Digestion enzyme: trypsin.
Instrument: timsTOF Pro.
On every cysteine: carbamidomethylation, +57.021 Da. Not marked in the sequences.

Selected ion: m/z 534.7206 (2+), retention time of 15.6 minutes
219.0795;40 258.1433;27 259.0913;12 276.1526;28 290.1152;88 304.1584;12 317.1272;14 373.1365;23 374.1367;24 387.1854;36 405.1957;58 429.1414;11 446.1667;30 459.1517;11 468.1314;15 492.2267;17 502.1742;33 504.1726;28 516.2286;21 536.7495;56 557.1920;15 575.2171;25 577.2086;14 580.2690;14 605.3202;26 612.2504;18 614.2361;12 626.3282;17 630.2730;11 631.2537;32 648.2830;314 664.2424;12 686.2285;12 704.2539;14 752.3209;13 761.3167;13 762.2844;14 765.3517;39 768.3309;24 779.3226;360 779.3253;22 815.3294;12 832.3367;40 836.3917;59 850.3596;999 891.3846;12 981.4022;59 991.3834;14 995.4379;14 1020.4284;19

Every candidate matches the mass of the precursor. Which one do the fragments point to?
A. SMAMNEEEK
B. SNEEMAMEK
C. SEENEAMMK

A. Counting the matched b and y ions gives 9 for A, 2 for B and 1 for C.

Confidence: 0.99
What each peak is: [(219.0795, "b(2)"), (258.1433, "y(2)-H2O"), (259.0913, "int EE"), (276.1526, "y(2)"), (290.1152, "b(3)"), (317.1272, "int AMN"), (373.1365, "int NEE"), (387.1854, "y(3)-H2O"), (405.1957, "y(3)"), (446.1667, "int AMNE"), (502.1742, "int NEEE"), (504.1726, "int MNEE"), (516.2286, "y(4)-H2O"), (630.2730, "y(5)-H2O"), (631.2537, "y(5)-NH3"), (648.2830, "y(5)"), (664.2424, "b(6)"), (761.3167, "y(6)-H2O"), (779.3253, "y(6)"), (850.3596, "y(7)"), (981.4022, "y(8)")]